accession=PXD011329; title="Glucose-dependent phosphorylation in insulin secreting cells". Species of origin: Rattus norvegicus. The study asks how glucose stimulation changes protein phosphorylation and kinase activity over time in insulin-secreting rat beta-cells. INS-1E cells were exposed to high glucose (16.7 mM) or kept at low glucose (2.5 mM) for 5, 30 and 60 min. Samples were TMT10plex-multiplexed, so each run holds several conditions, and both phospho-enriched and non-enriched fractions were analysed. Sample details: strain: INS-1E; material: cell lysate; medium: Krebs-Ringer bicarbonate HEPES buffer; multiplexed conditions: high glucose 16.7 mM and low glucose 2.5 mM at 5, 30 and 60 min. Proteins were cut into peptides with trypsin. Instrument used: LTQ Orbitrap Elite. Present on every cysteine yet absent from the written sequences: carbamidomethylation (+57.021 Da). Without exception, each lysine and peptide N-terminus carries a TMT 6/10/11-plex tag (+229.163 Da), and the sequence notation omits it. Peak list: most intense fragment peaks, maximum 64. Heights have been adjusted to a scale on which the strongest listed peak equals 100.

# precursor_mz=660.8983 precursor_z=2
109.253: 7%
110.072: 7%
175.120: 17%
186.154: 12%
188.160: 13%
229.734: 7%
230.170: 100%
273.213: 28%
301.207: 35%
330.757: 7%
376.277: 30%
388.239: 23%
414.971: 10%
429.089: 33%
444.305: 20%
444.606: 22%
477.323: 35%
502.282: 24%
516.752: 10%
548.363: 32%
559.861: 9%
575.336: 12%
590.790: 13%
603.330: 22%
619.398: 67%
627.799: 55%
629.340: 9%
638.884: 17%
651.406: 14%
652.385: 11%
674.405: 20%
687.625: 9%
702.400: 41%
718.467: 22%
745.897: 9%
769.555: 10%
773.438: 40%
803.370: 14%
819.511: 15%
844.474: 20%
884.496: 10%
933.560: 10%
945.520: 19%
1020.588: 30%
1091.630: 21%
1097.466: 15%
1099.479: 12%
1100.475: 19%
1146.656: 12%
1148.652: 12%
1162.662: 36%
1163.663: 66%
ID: ASNTVAATK, 99%
Calculated monoisotopic mass: 1319.7815 Da; Error: +0.4 ppm; Protein: tRNA (cytosine(34)-C(5))-methyltransferase (Nsun2, D4A3S8); Location: 479-487; Stretches of unproven order: none
Peaks accounted for: 230.170 intact tag | 619.398 y(4) | 702.400 b(5) | 773.438 b(6) | 477.323 y(2) | 301.207 b(1) | 548.363 y(3) | 1020.588 y(8) | 376.277 y(1) | 273.213 a(1) | 502.282 b(3) | 388.239 b(2) | 718.467 y(5) | 603.330 b(4) | 844.474 b(7) | 674.405 a(5) | 945.520 b(8) | 819.511 y(6) | 575.336 a(4) | 652.385 precursor-NH3++ | 933.560 y(7)